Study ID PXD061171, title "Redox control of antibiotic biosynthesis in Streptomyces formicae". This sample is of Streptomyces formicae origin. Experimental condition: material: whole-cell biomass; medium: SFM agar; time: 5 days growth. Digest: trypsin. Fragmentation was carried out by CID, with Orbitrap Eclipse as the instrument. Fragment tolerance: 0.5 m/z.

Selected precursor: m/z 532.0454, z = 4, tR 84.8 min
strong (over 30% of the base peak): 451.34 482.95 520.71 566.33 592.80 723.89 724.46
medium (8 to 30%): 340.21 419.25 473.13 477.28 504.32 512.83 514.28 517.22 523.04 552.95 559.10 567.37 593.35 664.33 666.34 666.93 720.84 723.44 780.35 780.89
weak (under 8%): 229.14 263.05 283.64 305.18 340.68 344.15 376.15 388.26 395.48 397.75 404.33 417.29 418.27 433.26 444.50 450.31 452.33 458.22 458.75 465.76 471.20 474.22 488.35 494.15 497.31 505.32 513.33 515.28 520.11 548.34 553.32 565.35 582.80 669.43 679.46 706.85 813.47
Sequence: [TMTpro]-IDHIGIAC[Carbamidomethyl]FDLDK[TMTpro]
Posterior probability: 99%
Modified residues: a TMTpro tag on the N-terminus, carbamidomethylation on C8 and a TMTpro tag on K13 | Monoisotopic mass: 2124.1535 Da | From protein: Methylmalonyl-CoA epimerase, Ethylmalonyl-CoA epimerase (KY5_5516c, A0A291QGC0) | Residues: 5-17 | Order taken from the database: D2-I6
Interpreted peaks: 340.21 is y3^2; 418.27 is b1; 451.34 is y1; 452.33 is y1 iso1; 477.28 is b6^2; 512.83 is b7^2; 548.34 is y2-H2O; 566.33 is y2; 567.37 is y2 iso1; 592.80 is b8^2; 666.34 is b9^2; 679.46 is y3; 723.89 is b10^2; 780.35 is b11^2